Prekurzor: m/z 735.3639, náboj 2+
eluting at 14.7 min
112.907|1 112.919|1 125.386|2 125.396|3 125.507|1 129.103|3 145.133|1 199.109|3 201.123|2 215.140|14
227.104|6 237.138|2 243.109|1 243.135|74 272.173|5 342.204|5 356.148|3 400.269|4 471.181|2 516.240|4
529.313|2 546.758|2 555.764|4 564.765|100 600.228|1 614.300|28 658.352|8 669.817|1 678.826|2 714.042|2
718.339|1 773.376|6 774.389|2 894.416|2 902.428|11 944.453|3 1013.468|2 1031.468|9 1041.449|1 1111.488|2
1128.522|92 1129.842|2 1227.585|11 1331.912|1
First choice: IEVPEEDEEKPR
Posterior probability: 99%
Mods: none
Elemental formula: C62H100N16O25
Monoisotopic mass: 1468.7046 Da
Precursor mass error: +5.9 ppm
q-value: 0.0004
Fragment matches: y(9)++ 564.765; y(9) 1128.522; b(2) 243.135; y(10)++ 614.300; a(2) 215.140; y(7) 902.428; y(10) 1227.585; y(8) 1031.468; y(5) 658.352; int(PE) 227.104; y(6) 773.376; b(3) 342.204; y(2) 272.173; y(3) 400.269; y(9)-H2O++ 555.764; y(8)++ 516.240; int(PEE) 356.148; int(PE-CO) 199.109; y(4) 529.313; y(8)-H2O 1013.468; y(11)++ 678.826; y(9)-NH3 1111.488; y(11)-H2O++ 669.817

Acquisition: Sample: Desulfofundulus sp. TPOSR. Experimental condition: strain: TPOSR (DSM 110707); genome: GCF_011393055.1; material: cells; time: mid-exponential phase. Digest: trypsin. Note that the data were acquired on Orbitrap Exploris 480 with HCD fragmentation.